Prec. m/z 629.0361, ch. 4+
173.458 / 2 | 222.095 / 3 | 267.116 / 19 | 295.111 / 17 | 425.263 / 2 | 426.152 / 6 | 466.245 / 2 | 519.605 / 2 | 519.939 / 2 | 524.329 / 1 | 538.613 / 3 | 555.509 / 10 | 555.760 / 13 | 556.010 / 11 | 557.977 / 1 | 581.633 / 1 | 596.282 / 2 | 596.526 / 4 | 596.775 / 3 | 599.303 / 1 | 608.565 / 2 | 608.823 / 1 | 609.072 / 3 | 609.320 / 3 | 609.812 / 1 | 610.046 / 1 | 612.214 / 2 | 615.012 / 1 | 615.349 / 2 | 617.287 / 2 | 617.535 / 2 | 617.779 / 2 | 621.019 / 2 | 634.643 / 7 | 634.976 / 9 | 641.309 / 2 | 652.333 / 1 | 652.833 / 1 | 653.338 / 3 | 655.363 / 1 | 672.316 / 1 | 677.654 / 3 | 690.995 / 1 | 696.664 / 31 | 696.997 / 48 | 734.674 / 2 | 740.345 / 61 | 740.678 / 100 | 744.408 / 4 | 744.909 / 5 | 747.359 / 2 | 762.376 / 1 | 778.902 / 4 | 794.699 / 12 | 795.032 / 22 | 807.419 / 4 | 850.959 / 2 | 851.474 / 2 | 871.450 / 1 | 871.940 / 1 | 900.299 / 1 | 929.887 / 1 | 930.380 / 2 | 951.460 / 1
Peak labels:
425.263,y3 +HLR
524.329,y4 +V
466.245,y7^2+ +FEM
652.333,y10^2+ +RTD
778.902,y13^2+ +PGV
519.605,y13^3+
807.419,y14^2+ +G
538.613,y14^3+
871.450,y15^2+ +Q
951.460,y16^2+ +C(cam)
634.643,y16^3+
677.654,y17^3+ +E
696.664,y18^3+ +G
740.345,y19^3+ +M
555.509,y19^4+
794.699,y20^3+ +Y
295.111,b2 +MY
426.152,b3 +M
612.214,b5 +GE
900.299,b7 +C(cam)Q
929.887,b16^2+
267.116,a2
519.939,y13^3+ isotope
555.760,y19^4+ isotope
556.010,y19^4+ 2nd isotope
634.976,y16^3+ isotope
652.833,y10^2+ isotope
696.997,y18^3+ isotope
740.678,y19^3+ isotope
795.032,y20^3+ isotope
Best candidate: MYMGEC(cam)QGPGVRTDFEMVHLR
Probability correct: 0.99
Runners-up: none
PTMs: carbamidomethylation on C6
Molecular formula: C106H165N31O32S4
Calculated mass: 2512.1120 Da
Precursor error: +1.3 ppm
Bond coverage: 13 of 20
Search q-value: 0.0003
Protein: Rab3 GTPase-activating protein catalytic subunit (Rab3gap1, Q80UJ7)
Location: 176-196
Taxon: Mus musculus
Residues whose order the peaks leave open: P9-V11, R12-D14, F15-E16, H19-R21

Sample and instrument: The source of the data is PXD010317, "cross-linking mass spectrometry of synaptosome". This sample is of Mus musculus origin. The sample: run type: fraction series; strain: C57BL/6; material: hippocampus; extract: synaptosome fraction; treatment: DSSO cross-linking; fraction: SCX fraction 19. Proteolysis: trypsin. Fragment spectra were generated by CID and measured on LTQ Orbitrap Elite.